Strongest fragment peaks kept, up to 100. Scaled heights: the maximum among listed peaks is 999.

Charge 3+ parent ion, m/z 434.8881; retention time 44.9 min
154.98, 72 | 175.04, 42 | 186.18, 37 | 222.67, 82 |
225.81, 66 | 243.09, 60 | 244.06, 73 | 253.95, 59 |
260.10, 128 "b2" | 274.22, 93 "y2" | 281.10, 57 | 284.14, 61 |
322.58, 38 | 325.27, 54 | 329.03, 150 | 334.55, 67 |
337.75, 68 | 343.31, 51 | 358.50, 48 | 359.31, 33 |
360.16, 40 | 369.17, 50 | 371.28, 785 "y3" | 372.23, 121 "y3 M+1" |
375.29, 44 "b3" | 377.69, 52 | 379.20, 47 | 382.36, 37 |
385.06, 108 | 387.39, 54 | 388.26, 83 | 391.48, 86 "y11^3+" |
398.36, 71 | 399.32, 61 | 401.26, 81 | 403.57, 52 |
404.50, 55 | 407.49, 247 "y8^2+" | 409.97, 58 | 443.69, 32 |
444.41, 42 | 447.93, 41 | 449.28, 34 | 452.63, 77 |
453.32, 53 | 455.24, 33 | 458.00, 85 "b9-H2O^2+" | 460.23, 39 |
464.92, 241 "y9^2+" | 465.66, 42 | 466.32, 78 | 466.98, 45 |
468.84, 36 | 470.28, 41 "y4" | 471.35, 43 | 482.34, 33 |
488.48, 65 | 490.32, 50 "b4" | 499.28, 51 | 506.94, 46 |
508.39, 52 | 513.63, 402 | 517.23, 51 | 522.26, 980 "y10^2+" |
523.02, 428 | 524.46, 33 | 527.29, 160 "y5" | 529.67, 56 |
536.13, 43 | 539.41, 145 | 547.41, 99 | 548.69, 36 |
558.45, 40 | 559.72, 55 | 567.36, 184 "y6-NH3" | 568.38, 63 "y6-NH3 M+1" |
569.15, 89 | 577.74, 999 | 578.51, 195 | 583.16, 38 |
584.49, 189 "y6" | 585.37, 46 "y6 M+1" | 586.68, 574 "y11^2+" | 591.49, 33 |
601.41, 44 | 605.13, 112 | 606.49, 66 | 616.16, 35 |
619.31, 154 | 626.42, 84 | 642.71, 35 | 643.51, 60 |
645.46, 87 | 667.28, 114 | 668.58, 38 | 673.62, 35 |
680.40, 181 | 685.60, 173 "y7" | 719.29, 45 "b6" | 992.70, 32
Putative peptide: MQDDKTGGVPVR
Match probability: 99%
Mods: none
Elemental formula: C53H91N17O19S
Calculated monoisotopic mass: 1301.6398 Da
Mass error: +2.1 ppm
Matched intensity: 40%
Backbone bonds with an ion: 10 of 11
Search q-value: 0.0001
Protein: Regulator of G protein signaling 6 (RGS6, A0A3Q1LTJ9)
Protein positions: 36-47

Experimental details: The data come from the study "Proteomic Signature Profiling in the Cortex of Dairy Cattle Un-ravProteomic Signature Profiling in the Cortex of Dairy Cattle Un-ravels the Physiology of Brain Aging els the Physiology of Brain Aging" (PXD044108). The sample is from Bos taurus. Conditions of this sample: material: brain cortex; health: healthy; treatment: adult (7-12 years). Protease used: trypsin. Instrument: LTQ Orbitrap (fragmentation by CID). Fragment masses are of low resolution, good to about 0.5 m/z.